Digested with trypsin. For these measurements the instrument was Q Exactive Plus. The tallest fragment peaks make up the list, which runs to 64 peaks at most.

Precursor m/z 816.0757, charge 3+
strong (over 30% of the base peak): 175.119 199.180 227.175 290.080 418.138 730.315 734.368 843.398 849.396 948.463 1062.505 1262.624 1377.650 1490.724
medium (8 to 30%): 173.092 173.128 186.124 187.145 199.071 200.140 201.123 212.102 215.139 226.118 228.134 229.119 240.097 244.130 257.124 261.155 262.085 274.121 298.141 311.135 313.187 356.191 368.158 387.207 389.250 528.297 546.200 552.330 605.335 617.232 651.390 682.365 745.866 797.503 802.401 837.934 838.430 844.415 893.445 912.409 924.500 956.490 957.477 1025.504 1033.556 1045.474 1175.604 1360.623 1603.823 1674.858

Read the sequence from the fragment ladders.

Precursor record: m/z 816.0757 | charge 3+ | neutral mass 2445.205 Da.

y fragments, read from the C-terminus, starting with one water and one proton (19.018):
y2 261.155: +242.137 = a gap (could be E + L/I, or K + N, in either order)
y3 389.250: +128.095 = K
y5 605.335: +216.085 = a gap (could be D + T, or E + S, in either order)
y6 734.368: +129.033 = E
y7 849.396: +115.028 = D
y8 948.463: +99.067 = V
y9 1062.505: +114.042 = N
y10 1175.604: +113.099 = L/I
y11 1262.624: +87.020 = S
y12 1377.650: +115.026 = D
y13 1490.724: +113.074 = L/I
y14 1603.823: +113.099 = L/I
y15 1674.858: +71.035 = A
Step from the last y ion to MH+: 771.35 = an unresolved gap

b series, N-terminal end first, starting from the mass of a proton (1.007):
b2 227.175: +226.168 = perhaps L/I + L/I
b3 387.207: +160.032 = C(+57.02)
b? 843.398: +456.191 = an unresolved gap
b? 956.490: +113.092 = L/I

The complement of y 1674.858 lies 385.15 from b 387.207: an unresolved gap

Result: <gap 226.168>C(cam)<gap 385.15>ALLDSLNVDE<gap 216.085>K<gap 242.137>, incomplete where a mass is shown. L is written for L/I.

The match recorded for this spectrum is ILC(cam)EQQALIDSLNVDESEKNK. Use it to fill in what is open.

226.168 Da is IL, whose residues add up to 226.168.
385.15 Da is EQQ, whose residues add up to 385.160.
216.085 Da is SE, whose residues add up to 216.075.
242.137 Da is NK, whose residues add up to 242.138.
Peptide mass: 2445.206 Da (calculated).

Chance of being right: 99%
Ion assignments: internal SL-CO (173.128) | a2 (199.180) | internal LN-CO (200.140) | internal SL (201.123) | b2 (227.175) | internal LN (228.134) | internal ID (229.119) | y2-NH3 (244.130) | internal QQ (257.124) | y2 (261.155) | internal C(cam)E-CO (262.085) | internal LC(cam) (274.121) | internal C(cam)E (290.080) | internal QAL (313.187) | b3 (387.207) | y3 (389.250) | internal C(cam)EQ (418.138) | internal C(cam)EQQ (546.200) | y5 (605.335) | y6 (734.368) | y13 2+ (745.866) | y14 2+ (802.401) | y15 2+ (837.934) | y15 2+ M+1 (838.430) | b7 (843.398) | y7 (849.396) | y16-NH3 2+ (893.445) | y8 (948.463) | b8 (956.490) | y17-NH3 2+ (957.477) | y9-NH3 (1045.474) | y9 (1062.505) | y10 (1175.604) | y11 (1262.624) | y12-NH3 (1360.623) | y12 (1377.650) | y13 (1490.724) | y14 (1603.823) | y15 (1674.858)